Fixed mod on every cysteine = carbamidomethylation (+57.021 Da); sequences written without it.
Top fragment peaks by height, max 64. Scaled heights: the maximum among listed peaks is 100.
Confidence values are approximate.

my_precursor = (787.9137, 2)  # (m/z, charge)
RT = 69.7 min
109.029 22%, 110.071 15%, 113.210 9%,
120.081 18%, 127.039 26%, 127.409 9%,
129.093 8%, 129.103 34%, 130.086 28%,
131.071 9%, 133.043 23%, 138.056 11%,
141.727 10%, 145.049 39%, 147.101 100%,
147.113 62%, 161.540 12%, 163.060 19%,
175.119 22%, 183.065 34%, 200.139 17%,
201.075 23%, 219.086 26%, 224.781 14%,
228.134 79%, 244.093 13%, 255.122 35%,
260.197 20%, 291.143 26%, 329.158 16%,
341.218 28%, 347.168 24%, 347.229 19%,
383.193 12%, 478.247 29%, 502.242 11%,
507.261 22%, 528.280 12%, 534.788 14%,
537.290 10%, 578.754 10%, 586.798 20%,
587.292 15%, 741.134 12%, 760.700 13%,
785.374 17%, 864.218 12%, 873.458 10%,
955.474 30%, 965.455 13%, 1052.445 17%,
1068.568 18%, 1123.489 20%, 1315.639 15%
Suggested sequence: ERLEQEVALCSIK, firm
Elemental formula: C66H115N19O23S | Species: Chlamydomonas reinhardtii | Neutral mass: 1573.813 Da
Peak assignments:
147.11	y1 +K
260.20	y2 +I
347.23	y3 +S
507.26	y4 +C
528.28	b4
785.37	b6 +QE
955.47	b8 +VA
478.25	b8++
1068.57	b9 +L
534.79	b9++
1315.64	b11 +CS
129.10	y1-H2O
130.09	y1-NH3
133.04	imm(C(cam))

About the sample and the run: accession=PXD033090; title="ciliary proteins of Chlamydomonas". Sample species: Chlamydomonas reinhardtii. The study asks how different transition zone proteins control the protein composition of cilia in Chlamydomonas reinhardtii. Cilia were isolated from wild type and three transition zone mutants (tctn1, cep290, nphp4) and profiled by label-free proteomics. Sample details: strain: 21gr (CC-1690, mt+); genotype: wild type; material: cilia. Proteolysis was carried out with trypsin. Instrument: Q Exactive HF; fragmentation: HCD.